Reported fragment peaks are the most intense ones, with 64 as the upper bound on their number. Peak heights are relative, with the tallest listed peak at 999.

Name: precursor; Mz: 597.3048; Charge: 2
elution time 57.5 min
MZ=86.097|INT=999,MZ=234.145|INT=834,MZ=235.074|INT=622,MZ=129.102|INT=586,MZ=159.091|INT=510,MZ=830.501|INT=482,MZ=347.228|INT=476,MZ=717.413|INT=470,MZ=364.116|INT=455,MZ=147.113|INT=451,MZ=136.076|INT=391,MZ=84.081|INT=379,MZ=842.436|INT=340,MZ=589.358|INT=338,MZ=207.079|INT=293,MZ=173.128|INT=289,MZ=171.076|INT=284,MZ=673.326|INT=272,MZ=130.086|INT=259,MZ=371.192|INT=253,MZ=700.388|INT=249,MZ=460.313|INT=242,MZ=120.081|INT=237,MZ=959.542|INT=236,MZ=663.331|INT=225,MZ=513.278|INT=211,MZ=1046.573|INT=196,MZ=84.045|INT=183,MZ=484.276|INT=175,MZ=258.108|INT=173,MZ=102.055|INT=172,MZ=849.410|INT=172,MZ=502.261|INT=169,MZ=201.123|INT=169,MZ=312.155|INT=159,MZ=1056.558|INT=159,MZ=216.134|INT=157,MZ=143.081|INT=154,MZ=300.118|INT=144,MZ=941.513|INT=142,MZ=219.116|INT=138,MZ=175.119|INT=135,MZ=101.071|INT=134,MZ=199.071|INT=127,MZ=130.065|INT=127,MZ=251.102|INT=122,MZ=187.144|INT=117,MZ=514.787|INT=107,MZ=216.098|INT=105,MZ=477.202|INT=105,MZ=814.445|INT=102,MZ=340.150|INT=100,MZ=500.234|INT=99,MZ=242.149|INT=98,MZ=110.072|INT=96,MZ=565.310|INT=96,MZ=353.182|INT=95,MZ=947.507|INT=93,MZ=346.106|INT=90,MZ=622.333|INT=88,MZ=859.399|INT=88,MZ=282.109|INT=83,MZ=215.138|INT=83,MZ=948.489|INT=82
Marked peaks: 147.11 y1 | 234.15 y2 | 347.23 y3 | 460.31 y4 | 589.36 y5 | 717.41 y6 | 830.50 y7 | 959.54 y8 | 1046.57 y9 | 235.07 b2 | 364.12 b3 | 477.20 b4 | 129.10 y1-H2O | 130.09 y1-NH3 | 216.13 y2-H2O | 700.39 y6-NH3 | 514.79 y9-H2O++ | 171.08 b2-CH4SO | 300.12 b3-CH4SO | 346.11 b3-H2O | 207.08 a2 | 565.31 prec-CH4SO++ | 173.13 internal IS-CO | 201.12 internal IS | 242.15 internal LQ | 258.11 internal QE | 353.18 internal ELQ-H2O | 371.19 internal ELQ | 484.28 internal LQEI | 500.23 internal ELQE | 84.05 imm(E-H2O) | 84.08 imm(K-NH3) | 86.10 imm(L/I) | 101.07 imm(Q) | 102.06 imm(E)
Match: M(+15.99)SELQEIISK, 99%
Modifications: oxidation on M1 | Error: -4.9 ppm | Backbone bonds with an ion: 9 of 9 | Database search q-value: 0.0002 | Taxon: Segatella baroniae | Measured neutral mass: 1192.595 Da | Order taken from the database: none

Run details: Taxonomy: Segatella baroniae B14. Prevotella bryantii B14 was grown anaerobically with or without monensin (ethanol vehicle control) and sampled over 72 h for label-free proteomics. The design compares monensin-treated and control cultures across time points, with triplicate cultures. The sample: strain: B14; material: cells; medium: M2-B. Proteins were digested with trypsin. Spectra were acquired by HCD fragmentation; the instrument was Q Exactive HF.